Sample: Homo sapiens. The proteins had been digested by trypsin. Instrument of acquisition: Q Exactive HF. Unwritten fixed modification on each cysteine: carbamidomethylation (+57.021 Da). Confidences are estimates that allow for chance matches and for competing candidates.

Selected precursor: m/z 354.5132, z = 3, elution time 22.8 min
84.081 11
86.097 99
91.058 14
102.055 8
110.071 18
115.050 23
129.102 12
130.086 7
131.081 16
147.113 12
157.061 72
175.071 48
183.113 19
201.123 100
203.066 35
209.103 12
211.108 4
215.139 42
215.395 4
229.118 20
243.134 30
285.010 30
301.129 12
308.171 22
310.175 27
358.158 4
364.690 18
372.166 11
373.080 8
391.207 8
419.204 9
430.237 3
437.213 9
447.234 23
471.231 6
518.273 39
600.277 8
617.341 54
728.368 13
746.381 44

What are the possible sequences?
{"SDLEVAHYK": "99%"}

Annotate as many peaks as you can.
147.113 = y1, 310.175 = y2, 447.234 = y3, 518.273 = y4, 617.341 = y5, 746.381 = y6, 430.237 = y7++, 203.066 = b2, 129.102 = y1-H2O, 130.086 = y1-NH3, 728.368 = y6-H2O, 364.690 = y6-H2O++, 175.071 = a2, 201.123 = internal DL-CO, 209.103 = internal AH, 215.139 = internal LE-CO, 229.118 = internal DL, 243.134 = internal LE, 301.129 = internal HY, 308.171 = internal VAH, 358.158 = internal DLE, 372.166 = internal AHY, 437.213 = internal EVAH, 471.231 = internal VAHY, 84.081 = imm K-NH3, 86.097 = imm L/I, 102.055 = imm E, 110.071 = imm H

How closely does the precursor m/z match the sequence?
We calculate m/z 354.5136, so the error is -1.1 ppm.

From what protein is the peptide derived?
Complement component C8 beta chain (C8B, P07358), residues 297 to 305.